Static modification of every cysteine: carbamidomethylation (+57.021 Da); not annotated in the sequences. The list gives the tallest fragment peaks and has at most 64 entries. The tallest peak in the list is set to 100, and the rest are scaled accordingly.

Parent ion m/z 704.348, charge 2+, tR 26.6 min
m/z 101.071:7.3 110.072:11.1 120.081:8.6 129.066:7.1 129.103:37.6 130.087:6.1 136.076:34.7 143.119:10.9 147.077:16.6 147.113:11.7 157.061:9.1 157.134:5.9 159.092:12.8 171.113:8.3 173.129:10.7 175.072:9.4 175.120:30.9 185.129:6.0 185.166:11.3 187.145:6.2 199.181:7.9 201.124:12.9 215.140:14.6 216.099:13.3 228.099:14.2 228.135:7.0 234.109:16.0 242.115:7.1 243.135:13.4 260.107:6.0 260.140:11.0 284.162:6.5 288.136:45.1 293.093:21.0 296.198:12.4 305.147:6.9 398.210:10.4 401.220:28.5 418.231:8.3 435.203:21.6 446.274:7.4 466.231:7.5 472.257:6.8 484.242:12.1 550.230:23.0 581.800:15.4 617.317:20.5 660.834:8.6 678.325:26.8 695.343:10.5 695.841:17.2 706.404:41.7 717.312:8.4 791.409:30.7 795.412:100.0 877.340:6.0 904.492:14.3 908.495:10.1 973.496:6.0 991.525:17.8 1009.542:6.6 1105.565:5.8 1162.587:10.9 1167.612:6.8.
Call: SSAGNSLLKDMER, 99%
Modifications: none
Molecular formula: C56H98N18O22S
Monoisotopic mass: 1406.6824 Da
Intensity explained: 33%
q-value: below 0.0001
Peak labels:
m/z 101.071:7.3(?) 110.072:11.1(?) 120.081:8.6(?) 129.066:7.1(?) 129.103:37.6(?) 130.087:6.1(?) 136.076:34.7(?) 143.119:10.9(?) 147.077:16.6(a2) 147.113:11.7(?) 157.061:9.1(b2-H2O) 157.134:5.9(?) 159.092:12.8(?) 171.113:8.3(?) 173.129:10.7(?) 175.072:9.4(b2) 175.120:30.9(y1) 185.129:6.0(?) 185.166:11.3(?) 187.145:6.2(?) 199.181:7.9(?) 201.124:12.9(?) 215.140:14.6(?) 216.099:13.3(internal SAG) 228.099:14.2(b3-H2O) 228.135:7.0(?) 234.109:16.0(?) 242.115:7.1(?) 243.135:13.4(?) 260.107:6.0(?) 260.140:11.0(?) 284.162:6.5(?) 288.136:45.1(?) 293.093:21.0(?) 296.198:12.4(?) 305.147:6.9(?) 398.210:10.4(?) 401.220:28.5(?) 418.231:8.3(?) 435.203:21.6(y3) 446.274:7.4(?) 466.231:7.5(?) 472.257:6.8(?) 484.242:12.1(?) 550.230:23.0(y4) 581.800:15.4(y10^2+) 617.317:20.5(y11^2+) 660.834:8.6(y12^2+) 678.325:26.8(y5) 695.343:10.5(precursor-H2O^2+) 695.841:17.2(precursor-NH3^2+) 706.404:41.7(?) 717.312:8.4(?) 791.409:30.7(y6) 795.412:100.0(?) 877.340:6.0(?) 904.492:14.3(y7) 908.495:10.1(?) 973.496:6.0(b10) 991.525:17.8(y8) 1009.542:6.6(?) 1105.565:5.8(y9) 1162.587:10.9(y10) 1167.612:6.8(?).

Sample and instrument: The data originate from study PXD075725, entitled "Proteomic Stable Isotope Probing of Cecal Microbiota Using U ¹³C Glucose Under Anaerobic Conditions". The sample: organism: mouse cecal microbiota; treatment: 100% U-13C glucose labelling; medium: deoxygenated M9 medium with 0.3 g/L sodium thioglycolate; setting: anaerobic incubation. Digest: trypsin. Acquisition: HCD on Orbitrap Fusion Lumos.